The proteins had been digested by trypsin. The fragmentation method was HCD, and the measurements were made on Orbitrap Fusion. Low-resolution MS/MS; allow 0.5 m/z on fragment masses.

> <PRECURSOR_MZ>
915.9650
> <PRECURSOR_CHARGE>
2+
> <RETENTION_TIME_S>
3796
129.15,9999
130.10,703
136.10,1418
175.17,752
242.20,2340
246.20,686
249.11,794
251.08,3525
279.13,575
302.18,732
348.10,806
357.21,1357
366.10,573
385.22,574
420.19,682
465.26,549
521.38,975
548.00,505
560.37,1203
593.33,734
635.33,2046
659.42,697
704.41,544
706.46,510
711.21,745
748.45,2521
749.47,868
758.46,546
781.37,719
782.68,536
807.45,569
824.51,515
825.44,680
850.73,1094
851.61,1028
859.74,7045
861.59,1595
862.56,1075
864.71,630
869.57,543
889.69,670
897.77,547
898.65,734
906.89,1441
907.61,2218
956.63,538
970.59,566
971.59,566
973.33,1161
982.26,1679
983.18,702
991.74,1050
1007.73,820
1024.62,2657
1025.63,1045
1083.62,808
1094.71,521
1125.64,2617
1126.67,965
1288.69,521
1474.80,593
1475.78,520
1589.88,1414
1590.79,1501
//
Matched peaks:
Y immonium	136.10
y1	175.17
b2	242.20
y3-NH3	302.18
b3	357.21
y4	420.19
y5	521.38
y6	635.33
b6	706.46
y7	748.45
y7+i	749.47
b7	807.45
y15^2	859.74
y8	861.59
y8+i	862.56
p-H2O^2	906.89
b8	970.59
y9	1024.62
y9+i	1025.63
b9	1083.62
y10	1125.64
y10+i	1126.67
y11	1288.69
y13	1474.80
y13+i	1475.78
y14	1589.88
y14+i	1590.79
Interpretation: IKN(deam)GEYTYIINTTSGR (prob. 0.99)
Mods: deamidation on N3
Molecular formula: C80H127N21O28
Calculated monoisotopic mass: 1829.9159 Da
Error: -0.3 ppm
Explained intensity: 49%
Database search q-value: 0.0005
Precursor neutral mass: 1829.915 Da
Order taken from the database: G4-E5, T13-G15